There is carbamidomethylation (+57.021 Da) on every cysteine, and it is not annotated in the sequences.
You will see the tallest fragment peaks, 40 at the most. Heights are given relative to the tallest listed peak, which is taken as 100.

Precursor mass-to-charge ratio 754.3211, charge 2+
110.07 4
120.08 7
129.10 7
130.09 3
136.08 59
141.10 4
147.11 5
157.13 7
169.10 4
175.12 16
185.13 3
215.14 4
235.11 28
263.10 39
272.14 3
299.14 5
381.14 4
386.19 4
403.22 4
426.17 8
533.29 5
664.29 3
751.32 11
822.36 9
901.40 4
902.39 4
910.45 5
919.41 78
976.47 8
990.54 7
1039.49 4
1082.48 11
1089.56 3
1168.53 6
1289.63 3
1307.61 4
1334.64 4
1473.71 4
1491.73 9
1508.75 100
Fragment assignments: 120.08 is imm. F, 136.08 is imm. Y, 141.10 is internal PA-28, 169.10 is internal PA, 175.12 is y1, 235.11 is a2, 263.10 is b2, 386.19 is y3-17, 403.22 is y3, 426.17 is b3, 664.29 is y5, 751.32 is y6, 822.36 is y7, 901.40 is y8-18, 902.39 is y8-17, 919.41 is y8, 1082.48 is y9
Best candidate: DFYYPASTCPMR
Match confidence: almost certain, 99%
Modified residues: only the fixed ones
Formula: C67H94N16O20S2
Monoisotopic mass: 1506.6272 Da
Share of listed intensity explained: 59%
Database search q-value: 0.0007
Measured neutral mass: 1506.628 Da
Order not shown by the fragments: D1-F2, T8-C9, P10-M11

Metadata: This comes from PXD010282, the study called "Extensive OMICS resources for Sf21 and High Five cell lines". The study's record names Spodoptera frugiperda and Trichoplusia ni. Sample details: strain: Sf21; material: cells; extract: tryptic peptides, high pH reversed-phase prefractionated; method: MaxQuant Andromeda peak list, HCD FTMS. Digestion protease: trypsin. The software merged each recognised isotope cluster into one peak at charge 1.